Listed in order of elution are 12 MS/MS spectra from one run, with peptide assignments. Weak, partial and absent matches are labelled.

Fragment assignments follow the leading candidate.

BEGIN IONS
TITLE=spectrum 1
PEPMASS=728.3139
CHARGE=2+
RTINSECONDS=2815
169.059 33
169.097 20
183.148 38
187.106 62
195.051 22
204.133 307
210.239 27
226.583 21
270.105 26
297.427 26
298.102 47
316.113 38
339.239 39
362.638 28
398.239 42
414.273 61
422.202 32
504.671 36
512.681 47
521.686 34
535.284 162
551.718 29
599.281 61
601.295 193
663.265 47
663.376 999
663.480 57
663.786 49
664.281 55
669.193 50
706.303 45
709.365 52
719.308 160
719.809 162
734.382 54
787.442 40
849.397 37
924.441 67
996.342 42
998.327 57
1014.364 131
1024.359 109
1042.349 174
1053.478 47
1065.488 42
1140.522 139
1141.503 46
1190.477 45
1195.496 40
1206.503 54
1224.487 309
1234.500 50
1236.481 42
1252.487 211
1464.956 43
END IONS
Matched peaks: {"204.13": "y2", "414.27": "y4", "787.44": "y8", "924.44": "y9", "1053.48": "y10", "1140.52": "y11", "663.79": "y13^2", "316.11": "b3", "669.19": "b6", "1042.35": "b10", "1252.49": "b12", "187.11": "y2-NH3", "169.06": "b2-H2O", "298.10": "b3-H2O", "1024.36": "b10-H2O", "1234.50": "b12-H2O", "1014.36": "a10", "1224.49": "a12", "719.31": "p-H2O^2", "719.81": "p-NH3^2", "339.24": "internal PIK"}
Peptide candidates:
#1 EGESEDTGNTPIKG plus a sodium ion in place of a proton (+21.982 Da), site not determined (0.90)

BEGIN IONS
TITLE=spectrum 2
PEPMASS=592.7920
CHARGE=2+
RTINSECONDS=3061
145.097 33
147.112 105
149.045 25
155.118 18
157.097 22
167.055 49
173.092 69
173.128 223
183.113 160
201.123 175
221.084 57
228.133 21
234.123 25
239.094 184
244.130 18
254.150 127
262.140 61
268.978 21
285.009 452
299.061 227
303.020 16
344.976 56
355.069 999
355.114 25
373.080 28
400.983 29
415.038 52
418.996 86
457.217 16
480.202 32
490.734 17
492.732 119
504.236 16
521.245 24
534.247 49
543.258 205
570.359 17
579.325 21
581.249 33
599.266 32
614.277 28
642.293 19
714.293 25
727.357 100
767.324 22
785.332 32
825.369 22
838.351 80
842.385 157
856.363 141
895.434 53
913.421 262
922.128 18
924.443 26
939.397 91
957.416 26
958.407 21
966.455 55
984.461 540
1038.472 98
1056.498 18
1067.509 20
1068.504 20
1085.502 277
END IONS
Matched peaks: {"147.11": "y1", "614.28": "y5", "727.36": "y6", "842.39": "y7", "913.42": "y8", "457.22": "y8^2", "984.46": "y9", "492.73": "y9^2", "1085.50": "y10", "543.26": "y10^2", "201.12": "b2", "1038.47": "b10", "825.37": "y7-NH3", "966.46": "y9-H2O", "1067.51": "y10-H2O", "534.25": "y10-H2O^2", "183.11": "b2-H2O", "254.15": "b3-H2O", "173.13": "a2", "145.10": "internal TA-CO", "173.09": "internal TA", "244.13": "internal TAA", "1068.50": "y10-H2O iso1"}
Peptide candidates:
#1 VTAADIQTTDK and a sodium ion in place of a proton (+21.982 Da), position not fixed by the fragments (0.90)

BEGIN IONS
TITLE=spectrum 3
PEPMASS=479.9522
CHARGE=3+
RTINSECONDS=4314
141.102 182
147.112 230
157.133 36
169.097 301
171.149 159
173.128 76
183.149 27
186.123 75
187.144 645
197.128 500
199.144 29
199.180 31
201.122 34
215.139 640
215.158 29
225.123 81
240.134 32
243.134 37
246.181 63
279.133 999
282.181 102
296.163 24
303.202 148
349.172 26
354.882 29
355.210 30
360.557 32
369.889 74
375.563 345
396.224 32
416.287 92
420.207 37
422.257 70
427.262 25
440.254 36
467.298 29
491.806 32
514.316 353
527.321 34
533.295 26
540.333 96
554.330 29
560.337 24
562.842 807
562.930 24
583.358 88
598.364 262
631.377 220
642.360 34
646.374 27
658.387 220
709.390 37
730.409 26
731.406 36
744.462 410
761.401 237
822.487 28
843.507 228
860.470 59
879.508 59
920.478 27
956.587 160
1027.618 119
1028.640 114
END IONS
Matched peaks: {"147.11": "y1", "246.18": "y2", "303.20": "y3", "416.29": "y4", "658.39": "y6", "843.51": "y7", "422.26": "y7^2", "956.59": "y8", "1027.62": "y9", "514.32": "y9^2", "562.84": "y10^2", "375.56": "y10^3", "598.36": "y11^2", "243.13": "b2", "646.37": "b12^2", "527.32": "y5-NH3", "554.33": "y10-NH3^2", "225.12": "b2-H2O", "296.16": "b3-H2O", "215.14": "a2", "240.13": "internal APA", "282.18": "internal IAP", "467.30": "internal PALK(cam)"}
Peptide candidates:
#1 EIAPALK(cam)NQLGVK (0.90)
Precursor mass error: -0.2 ppm

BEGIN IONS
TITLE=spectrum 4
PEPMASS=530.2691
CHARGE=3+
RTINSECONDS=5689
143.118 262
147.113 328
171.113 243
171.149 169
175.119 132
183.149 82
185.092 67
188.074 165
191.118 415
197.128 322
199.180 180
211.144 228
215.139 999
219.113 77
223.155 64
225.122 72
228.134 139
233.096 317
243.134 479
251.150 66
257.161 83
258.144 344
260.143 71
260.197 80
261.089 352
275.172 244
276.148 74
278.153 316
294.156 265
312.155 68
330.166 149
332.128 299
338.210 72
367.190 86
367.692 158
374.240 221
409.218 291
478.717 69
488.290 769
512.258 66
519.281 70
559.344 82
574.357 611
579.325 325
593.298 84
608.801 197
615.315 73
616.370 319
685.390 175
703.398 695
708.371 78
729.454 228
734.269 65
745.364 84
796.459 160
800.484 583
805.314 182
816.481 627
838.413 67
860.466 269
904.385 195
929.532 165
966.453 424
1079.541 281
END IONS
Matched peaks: {"147.11": "y1", "278.15": "y2", "488.29": "y4", "615.32": "y10^2", "171.11": "b2", "228.13": "b3", "904.39": "b8", "260.14": "y2-H2O", "143.12": "a2"}
Peptide candidates:
#1 VAGMHFM(ox)NPVPLMK picked at isotope +1 (0.95)

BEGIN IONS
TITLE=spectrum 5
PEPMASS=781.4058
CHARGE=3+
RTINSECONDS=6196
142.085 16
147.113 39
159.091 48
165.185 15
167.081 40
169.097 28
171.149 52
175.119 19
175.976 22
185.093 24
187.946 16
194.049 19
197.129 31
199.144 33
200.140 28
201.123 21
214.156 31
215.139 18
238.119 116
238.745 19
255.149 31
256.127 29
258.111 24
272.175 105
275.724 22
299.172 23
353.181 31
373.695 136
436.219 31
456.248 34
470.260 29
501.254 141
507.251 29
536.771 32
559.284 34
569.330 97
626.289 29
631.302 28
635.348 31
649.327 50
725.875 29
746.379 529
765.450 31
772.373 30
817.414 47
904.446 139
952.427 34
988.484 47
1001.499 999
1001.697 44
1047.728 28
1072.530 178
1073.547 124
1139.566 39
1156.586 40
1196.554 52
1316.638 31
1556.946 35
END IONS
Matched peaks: {"175.12": "y1", "436.22": "y4", "507.25": "y5", "649.33": "y7", "746.38": "y8", "373.70": "y8^2", "817.41": "y9", "904.45": "y10", "1001.50": "y11", "501.25": "y11^2", "1072.53": "y12", "536.77": "y12^2", "199.14": "b2", "456.25": "b4", "569.33": "b5", "1156.59": "b11", "765.45": "b7-H2O", "1139.57": "b11-NH3", "171.15": "a2", "167.08": "internal PS-H2O", "169.10": "internal AP", "185.09": "internal PS", "197.13": "internal IT-H2O", "215.14": "internal IT", "238.12": "internal APS-H2O", "256.13": "internal APS", "299.17": "internal NIA", "353.18": "internal PSAP", "470.26": "internal VEQI"}
Peptide candidates:
#1 VVEQITLDGSNIAPSAPAAASSSR picked at isotope +1 (0.99)

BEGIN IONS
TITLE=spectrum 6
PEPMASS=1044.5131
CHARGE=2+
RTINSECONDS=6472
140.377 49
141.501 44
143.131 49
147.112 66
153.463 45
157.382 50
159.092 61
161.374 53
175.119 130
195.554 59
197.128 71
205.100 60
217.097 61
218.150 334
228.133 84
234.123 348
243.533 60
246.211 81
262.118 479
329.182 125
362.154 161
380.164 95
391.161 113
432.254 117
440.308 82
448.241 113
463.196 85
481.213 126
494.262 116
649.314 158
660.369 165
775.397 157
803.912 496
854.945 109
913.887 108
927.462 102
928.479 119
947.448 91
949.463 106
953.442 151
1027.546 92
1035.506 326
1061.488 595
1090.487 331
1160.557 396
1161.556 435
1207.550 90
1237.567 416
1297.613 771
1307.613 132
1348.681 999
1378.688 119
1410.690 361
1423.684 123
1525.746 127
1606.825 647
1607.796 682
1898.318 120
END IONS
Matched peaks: {"175.12": "y1", "432.25": "y4", "660.37": "y6", "775.40": "y7", "947.45": "y9", "1061.49": "y10", "1160.56": "y11", "1297.61": "y12", "649.31": "y12^2", "1410.69": "y13", "1606.83": "y15", "803.91": "y15^2", "380.16": "b3", "481.21": "b4", "362.15": "b3-H2O", "463.20": "b4-H2O", "205.10": "a2", "1035.51": "p-NH3^2", "197.13": "internal PV", "1161.56": "y11 iso1"}
Peptide candidates:
#1 MTFTPVLHVNGDDVESAVR picked at isotope +1 (0.99)

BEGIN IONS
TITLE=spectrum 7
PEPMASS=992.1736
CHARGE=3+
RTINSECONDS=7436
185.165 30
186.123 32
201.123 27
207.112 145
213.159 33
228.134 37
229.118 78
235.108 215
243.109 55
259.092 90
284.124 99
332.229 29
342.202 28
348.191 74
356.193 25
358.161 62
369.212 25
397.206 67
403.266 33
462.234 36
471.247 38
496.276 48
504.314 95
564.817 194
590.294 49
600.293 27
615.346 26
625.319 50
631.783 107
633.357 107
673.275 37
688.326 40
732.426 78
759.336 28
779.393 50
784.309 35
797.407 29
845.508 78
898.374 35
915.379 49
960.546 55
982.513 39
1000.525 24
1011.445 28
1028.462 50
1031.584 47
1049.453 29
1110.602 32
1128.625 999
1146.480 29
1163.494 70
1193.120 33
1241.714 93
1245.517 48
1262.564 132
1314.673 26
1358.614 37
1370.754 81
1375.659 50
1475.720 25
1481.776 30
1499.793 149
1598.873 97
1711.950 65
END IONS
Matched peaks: {"235.11": "b2", "348.19": "b3", "462.23": "b4", "590.29": "b5", "1049.45": "b10", "1163.49": "b11", "1262.56": "b12", "1375.66": "b13", "759.34": "b7-NH3", "1358.61": "b13-NH3", "207.11": "a2", "284.12": "internal PAD", "342.20": "internal LVE", "356.19": "internal INQ", "358.16": "internal VEE", "397.21": "internal IPAD", "471.25": "internal LVEE", "496.28": "internal PADLV", "625.32": "internal PADLVE"}
Peptide candidates:
#1 AYINQGESGENVLVEEIPADLVETAK(cm)K (0.30)
#2 other (0.70)

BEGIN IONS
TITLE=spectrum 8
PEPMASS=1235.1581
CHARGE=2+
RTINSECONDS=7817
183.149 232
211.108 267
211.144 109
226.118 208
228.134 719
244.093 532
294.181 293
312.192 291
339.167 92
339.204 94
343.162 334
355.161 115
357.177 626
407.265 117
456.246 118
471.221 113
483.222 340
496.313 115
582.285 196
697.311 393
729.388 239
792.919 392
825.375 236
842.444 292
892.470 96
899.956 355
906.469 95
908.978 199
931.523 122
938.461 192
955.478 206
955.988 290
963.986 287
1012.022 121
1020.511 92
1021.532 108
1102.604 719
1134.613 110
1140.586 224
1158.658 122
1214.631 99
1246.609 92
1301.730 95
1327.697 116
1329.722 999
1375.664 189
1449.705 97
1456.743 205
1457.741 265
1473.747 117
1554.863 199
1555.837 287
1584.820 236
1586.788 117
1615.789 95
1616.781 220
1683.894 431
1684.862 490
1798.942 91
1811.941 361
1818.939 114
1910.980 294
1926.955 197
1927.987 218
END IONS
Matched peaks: {"1140.59": "y10", "228.13": "b2", "1158.66": "b11", "1329.72": "b13", "1683.89": "b16", "842.44": "b16^2", "1811.94": "b17", "906.47": "b17^2", "1910.98": "b18", "1615.79": "y15-NH3", "211.11": "b2-NH3", "1301.73": "a13", "294.18": "internal PLT-H2O", "312.19": "internal PLT", "339.17": "internal EQV-H2O", "339.20": "internal QPL", "343.16": "internal QVD", "355.16": "internal PQE", "357.18": "internal EQV", "456.25": "internal VDQL", "471.22": "internal QVDQ", "483.22": "internal PQEQ", "496.31": "internal PLTLA", "582.29": "internal PQEQV", "697.31": "internal PQEQVD"}
Peptide candidates:
#1 VQPLTLANALHGNPQEQVDQLLA (0.80)
#2 other (0.20)

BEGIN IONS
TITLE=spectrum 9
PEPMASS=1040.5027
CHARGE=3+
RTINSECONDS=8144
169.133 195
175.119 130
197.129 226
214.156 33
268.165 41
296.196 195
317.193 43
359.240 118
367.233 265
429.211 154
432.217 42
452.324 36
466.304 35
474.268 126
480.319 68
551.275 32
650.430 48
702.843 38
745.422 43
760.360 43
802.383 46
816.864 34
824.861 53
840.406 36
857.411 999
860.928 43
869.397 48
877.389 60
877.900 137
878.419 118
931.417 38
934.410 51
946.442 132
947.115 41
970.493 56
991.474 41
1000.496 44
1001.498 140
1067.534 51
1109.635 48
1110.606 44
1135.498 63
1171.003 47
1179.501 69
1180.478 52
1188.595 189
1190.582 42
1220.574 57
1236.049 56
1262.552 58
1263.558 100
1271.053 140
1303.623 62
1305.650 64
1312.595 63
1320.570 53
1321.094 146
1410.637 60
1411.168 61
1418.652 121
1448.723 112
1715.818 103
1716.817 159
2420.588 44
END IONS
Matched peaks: {"175.12": "y1", "359.24": "y3", "474.27": "y4", "760.36": "y7", "857.41": "y8", "429.21": "y8^2", "970.49": "y9", "1188.60": "y11", "1303.62": "y12", "1715.82": "y16", "1271.05": "y24^2", "1320.57": "y25^2", "1418.65": "y27^2", "480.32": "b5", "650.43": "b7", "1262.55": "y24-NH3^2", "452.32": "a5", "169.13": "internal PV-CO", "197.13": "internal PV", "268.17": "internal GIP", "296.20": "internal PVV", "367.23": "internal GIPV", "1716.82": "y16 iso1"}
Peptide candidates:
#1 LGIPVVAIADTNSDPESVDFAIPGNDDAIR, carrying a potassium ion in place of a proton (+37.956 Da) at an undetermined site (0.40)
#2 other (0.60)

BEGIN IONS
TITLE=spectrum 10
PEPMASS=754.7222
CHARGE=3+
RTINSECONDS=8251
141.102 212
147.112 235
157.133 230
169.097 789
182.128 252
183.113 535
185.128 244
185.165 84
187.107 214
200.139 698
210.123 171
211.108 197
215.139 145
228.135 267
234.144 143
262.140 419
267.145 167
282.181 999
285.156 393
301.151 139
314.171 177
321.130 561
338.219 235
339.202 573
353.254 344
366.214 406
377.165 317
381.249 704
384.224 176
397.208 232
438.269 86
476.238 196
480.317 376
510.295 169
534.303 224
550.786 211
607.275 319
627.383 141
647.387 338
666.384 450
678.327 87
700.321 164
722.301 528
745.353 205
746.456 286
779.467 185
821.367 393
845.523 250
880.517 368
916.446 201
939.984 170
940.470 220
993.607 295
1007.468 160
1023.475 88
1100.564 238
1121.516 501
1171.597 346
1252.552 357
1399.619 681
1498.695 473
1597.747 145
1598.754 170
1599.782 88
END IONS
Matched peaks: {"147.11": "y1", "262.14": "y2", "377.17": "y3", "476.24": "y4", "607.28": "y5", "722.30": "y6", "821.37": "y7", "1007.47": "y8", "1121.52": "y9", "1252.55": "y10", "1399.62": "y11", "700.32": "y11^2", "1498.70": "y12", "1597.75": "y13", "939.98": "y16^2", "228.14": "b2", "285.16": "b3", "384.22": "b4", "210.12": "b2-H2O", "211.11": "b2-NH3", "267.15": "b3-H2O", "366.21": "b4-H2O", "534.30": "b6-H2O", "647.39": "b7-H2O", "746.46": "b8-H2O", "845.52": "b9-H2O", "200.14": "a2", "141.10": "internal PA-CO", "157.13": "internal AL-CO", "169.10": "internal PA", "185.13": "internal AL", "282.18": "internal PAL", "301.15": "internal NK(cm)", "381.25": "internal VPAL", "480.32": "internal PALVV", "627.38": "internal PALVVF", "1598.75": "y13 iso1"}
Peptide candidates:
#1 QVGVPALVVFMNK(cm)VDMVDDK (0.75)
#2 other (0.25)

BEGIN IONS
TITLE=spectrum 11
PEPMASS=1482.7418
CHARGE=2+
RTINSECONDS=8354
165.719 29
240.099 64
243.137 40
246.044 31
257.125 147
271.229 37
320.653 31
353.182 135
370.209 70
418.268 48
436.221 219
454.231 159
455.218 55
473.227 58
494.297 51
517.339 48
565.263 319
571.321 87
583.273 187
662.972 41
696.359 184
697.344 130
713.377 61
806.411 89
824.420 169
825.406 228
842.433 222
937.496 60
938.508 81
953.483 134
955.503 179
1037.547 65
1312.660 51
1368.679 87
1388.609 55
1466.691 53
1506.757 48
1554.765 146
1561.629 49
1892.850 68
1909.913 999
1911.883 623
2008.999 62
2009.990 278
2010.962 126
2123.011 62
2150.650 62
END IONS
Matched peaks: {"418.27": "y4", "517.34": "y5", "806.41": "y7", "953.48": "y8", "1368.68": "y13", "1554.77": "y14", "1909.91": "y17", "2009.00": "y18", "257.13": "b2", "370.21": "b3", "713.38": "b6", "842.43": "b7", "955.50": "b8", "2010.96": "b18", "1892.85": "y17-NH3", "240.10": "b2-NH3", "353.18": "b3-NH3", "454.23": "b4-NH3", "583.27": "b5-NH3", "696.36": "b6-NH3", "824.42": "b7-H2O", "825.41": "b7-NH3", "937.50": "b8-H2O", "1037.55": "b9-NH3", "243.14": "internal EL", "455.22": "internal VPEE", "473.23": "internal TELE", "2009.99": "y18 iso1"}
Peptide candidates:
#1 QQLTELEIVPEEWGGSTIFC(cam)EVSALK picked at isotope +1 (0.90)

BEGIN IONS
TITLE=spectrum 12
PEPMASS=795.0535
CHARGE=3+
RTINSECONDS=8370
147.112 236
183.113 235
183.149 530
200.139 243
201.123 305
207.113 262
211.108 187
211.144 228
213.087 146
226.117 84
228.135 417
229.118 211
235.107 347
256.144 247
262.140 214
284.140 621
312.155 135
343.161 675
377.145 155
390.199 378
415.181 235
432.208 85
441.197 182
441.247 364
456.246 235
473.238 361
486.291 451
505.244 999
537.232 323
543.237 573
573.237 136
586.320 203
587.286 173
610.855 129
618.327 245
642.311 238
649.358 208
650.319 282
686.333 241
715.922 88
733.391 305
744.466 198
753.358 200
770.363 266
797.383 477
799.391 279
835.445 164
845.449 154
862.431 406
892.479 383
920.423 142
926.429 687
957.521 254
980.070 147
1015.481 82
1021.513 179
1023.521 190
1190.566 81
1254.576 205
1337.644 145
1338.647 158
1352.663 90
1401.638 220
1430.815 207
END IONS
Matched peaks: {"147.11": "y1", "262.14": "y2", "390.20": "y4", "537.23": "y5", "650.32": "y6", "797.38": "y7", "926.43": "y8", "1254.58": "y11", "1401.64": "y12", "228.14": "b2", "642.31": "b5", "770.36": "b6", "473.24": "y5-CH4SO", "586.32": "y6-CH4SO", "733.39": "y7-CH4SO", "862.43": "y8-CH4SO", "1190.57": "y11-CH4SO", "1337.64": "y12-CH4SO", "211.11": "b2-NH3", "1338.65": "b11-H2O", "200.14": "a2", "343.16": "internal NVE", "377.15": "internal FDN", "415.18": "internal PWM", "543.24": "internal PWMQ", "587.29": "internal PIFDN"}
Peptide candidates:
#1 LNPWMQPIFDNVEFLM(ox)GADK picked at isotope +2 (0.99)

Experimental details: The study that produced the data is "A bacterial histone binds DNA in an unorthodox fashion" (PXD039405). Conditions of this sample: organism: Bdellovibrio bacteriovorus; material: cells; extract: whole cell extract; method: Q Exactive, HCD, 120 min gradient. The proteins were cleaved with trypsin. How were the ions fragmented? By HCD.